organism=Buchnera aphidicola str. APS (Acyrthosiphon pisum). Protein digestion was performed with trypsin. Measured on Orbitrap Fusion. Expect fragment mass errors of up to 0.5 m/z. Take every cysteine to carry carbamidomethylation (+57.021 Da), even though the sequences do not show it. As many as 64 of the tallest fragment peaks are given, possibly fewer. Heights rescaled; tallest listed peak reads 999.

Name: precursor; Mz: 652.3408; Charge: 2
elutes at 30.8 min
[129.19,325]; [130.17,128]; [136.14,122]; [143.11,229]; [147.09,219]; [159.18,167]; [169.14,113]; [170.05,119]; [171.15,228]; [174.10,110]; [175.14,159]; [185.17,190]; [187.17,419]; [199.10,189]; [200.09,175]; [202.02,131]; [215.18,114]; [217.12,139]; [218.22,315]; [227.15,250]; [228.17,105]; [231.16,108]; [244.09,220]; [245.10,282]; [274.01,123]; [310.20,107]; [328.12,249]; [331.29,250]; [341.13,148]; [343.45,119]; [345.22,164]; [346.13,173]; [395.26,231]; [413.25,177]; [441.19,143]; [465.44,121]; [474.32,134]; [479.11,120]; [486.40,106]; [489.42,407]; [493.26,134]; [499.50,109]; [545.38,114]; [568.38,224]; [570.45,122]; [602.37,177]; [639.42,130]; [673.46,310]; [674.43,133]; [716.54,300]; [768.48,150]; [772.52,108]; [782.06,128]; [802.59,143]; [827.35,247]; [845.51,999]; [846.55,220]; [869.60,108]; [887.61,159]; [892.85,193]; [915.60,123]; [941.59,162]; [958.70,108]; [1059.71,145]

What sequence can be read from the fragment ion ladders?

The 2+ precursor at m/z 652.3408 corresponds to a neutral mass of 1302.667 Da.

y series (read from the C-terminus; start 19.018, water plus a proton):
y1 147.09: +128.07 = K/Q
y2 218.22: +71.13 = A
y3 331.29: +113.07 = L/I
y5 489.42: +158.13 = possibly A + S, or G + T
y6 602.37: +112.95 = L/I
y7 716.54: +114.17 = N
y8 845.51: +128.97 = E
y9 958.70: +113.19 = L/I
y10 1059.71: +101.01 = T
Step from the last y ion to MH+: 243.96 = possibly D + E, or F + P, or L/I + M, or M(+15.99) + P

Stepping through the b ions from the N-terminus, beginning from a proton (1.007):
b2 245.10: +244.09 = possibly D + E, or F + P, or L/I + M, or M(+15.99) + P
b3 346.13: +101.03 = T

Together the steps give <gap 244.09>TLENL<gap 158.13>LA(K/Q), with each open stretch written as its mass. I and L are not distinguished.

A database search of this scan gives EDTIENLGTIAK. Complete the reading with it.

244.09 Da is ED, whose residues add up to 244.070.
158.13 Da is GT, whose residues add up to 158.069.
The peptide's calculated mass is 1302.667 Da.

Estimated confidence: confident, 99%
Annotation: y1-H2O+ at 129.19, y1+ at 147.09, a2+ at 217.12, y2+ at 218.22, b2-H2O+ at 227.15, b2+ at 245.10, b3-H2O+ at 328.12, y3+ at 331.29, b3+ at 346.13, b4-H2O+ at 441.19, y5+ at 489.42, y6+ at 602.37, y7+ at 716.54, y8+ at 845.51, y8+ isotope at 846.55, y9-NH3+ at 941.59, y9+ at 958.70, y10+ at 1059.71